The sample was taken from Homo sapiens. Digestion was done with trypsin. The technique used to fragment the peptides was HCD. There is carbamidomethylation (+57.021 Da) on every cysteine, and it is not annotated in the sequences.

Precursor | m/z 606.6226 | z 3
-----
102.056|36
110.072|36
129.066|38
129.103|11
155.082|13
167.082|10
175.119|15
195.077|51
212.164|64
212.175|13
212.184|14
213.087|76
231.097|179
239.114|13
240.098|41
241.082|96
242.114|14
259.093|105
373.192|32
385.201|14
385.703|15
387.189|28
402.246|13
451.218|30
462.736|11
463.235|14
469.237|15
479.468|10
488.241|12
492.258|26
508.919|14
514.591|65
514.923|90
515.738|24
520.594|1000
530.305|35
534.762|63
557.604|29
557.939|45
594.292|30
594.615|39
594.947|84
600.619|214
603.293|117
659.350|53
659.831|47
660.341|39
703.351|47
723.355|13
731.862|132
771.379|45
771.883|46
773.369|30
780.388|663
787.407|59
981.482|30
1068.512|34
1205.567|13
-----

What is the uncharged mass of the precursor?
1816.846 Da, the result of (m/z minus 1.00728) times 3.

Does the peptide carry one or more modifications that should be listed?
Nope.

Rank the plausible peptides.
EEPGSLHSGHQEQLNR
Chance of being right: 99%
Could also be: nothing close

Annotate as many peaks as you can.
mz,ion
520.594,y14+++
780.388,y14++
600.619,precursor-H2O+++
231.097,a2
731.862,y13++
603.293,y10++
259.093,b2
241.082,b2-H2O
534.762,y9++
787.407,y6
659.350,y5
703.351,y12++
659.831,y11++
771.883,y14-H2O++ isotope
771.379,y14-H2O++
102.056,a1
110.072,Imm-H
530.305,y4
1068.512,y9
594.292,y10-H2O++
981.482,y8
492.258,int(PGSLH)
175.119,y1
385.201,y6-H2O++
242.114,int(PGS)
402.246,y3
1205.567,y10
723.355,y13-NH3++
155.082,int(PG)
488.241,y13+++
462.736,y7++